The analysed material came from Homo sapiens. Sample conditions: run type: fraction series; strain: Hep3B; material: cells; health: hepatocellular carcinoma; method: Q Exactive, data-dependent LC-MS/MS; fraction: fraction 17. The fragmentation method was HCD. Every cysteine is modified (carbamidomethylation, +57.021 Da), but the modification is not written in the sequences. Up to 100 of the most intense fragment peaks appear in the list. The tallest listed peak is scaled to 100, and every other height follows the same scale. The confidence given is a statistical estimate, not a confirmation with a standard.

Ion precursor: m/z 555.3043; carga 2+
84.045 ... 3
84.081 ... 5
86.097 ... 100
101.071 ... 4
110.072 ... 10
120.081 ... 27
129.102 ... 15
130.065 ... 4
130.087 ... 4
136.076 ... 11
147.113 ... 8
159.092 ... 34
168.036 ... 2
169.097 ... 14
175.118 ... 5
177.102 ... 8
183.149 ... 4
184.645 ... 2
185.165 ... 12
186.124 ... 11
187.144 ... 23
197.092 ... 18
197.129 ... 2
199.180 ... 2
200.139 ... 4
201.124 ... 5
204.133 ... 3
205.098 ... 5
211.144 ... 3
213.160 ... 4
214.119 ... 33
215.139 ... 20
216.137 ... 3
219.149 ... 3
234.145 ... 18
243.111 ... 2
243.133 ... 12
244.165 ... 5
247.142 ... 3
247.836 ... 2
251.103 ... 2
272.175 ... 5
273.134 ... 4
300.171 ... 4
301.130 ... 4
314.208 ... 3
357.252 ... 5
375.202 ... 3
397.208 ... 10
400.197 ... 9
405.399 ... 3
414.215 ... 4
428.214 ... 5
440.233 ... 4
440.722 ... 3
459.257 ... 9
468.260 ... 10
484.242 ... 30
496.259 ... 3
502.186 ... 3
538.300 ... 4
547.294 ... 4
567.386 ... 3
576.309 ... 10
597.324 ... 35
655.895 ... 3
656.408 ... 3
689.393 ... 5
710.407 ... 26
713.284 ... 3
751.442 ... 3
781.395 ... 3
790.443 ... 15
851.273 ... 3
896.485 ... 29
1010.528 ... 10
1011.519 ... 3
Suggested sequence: VNWLISYSK
Conf.: 0.99
Modified residues: none
Error: +2.1 ppm
Share of listed intensity explained: 60%
Bond coverage: 8 of 8
Protein: V-type proton ATPase catalytic subunit A (ATP6V1A, P38606)
Residues: 448-456
Neutral mass: 1108.594 Da
Order taken from the database: none
Explained peaks: y1 (147.113) | y2 (234.145) | y3 (397.208) | y4 (484.242) | y5 (597.324) | y6 (710.407) | y7 (896.485) | y8 (1010.528) | b2 (214.119) | b3 (400.197) | y1-H2O (129.102) | y1-NH3 (130.087) | y2-H2O (216.137) | y7-NH3++ (440.233) | b2-NH3 (197.092) | b4-NH3 (496.259) | a2 (186.124) | int(IS) (201.124) | int(SY) (251.103) | int(WL-CO) (272.175) | int(NW-CO) (273.134) | int(WL) (300.171) | int(NW) (301.130) | int(LIS) (314.208) | int(NWL) (414.215) | immonium K-NH3 (84.081) | immonium L/I (86.097) | immonium Y (136.076) | immonium W (159.092)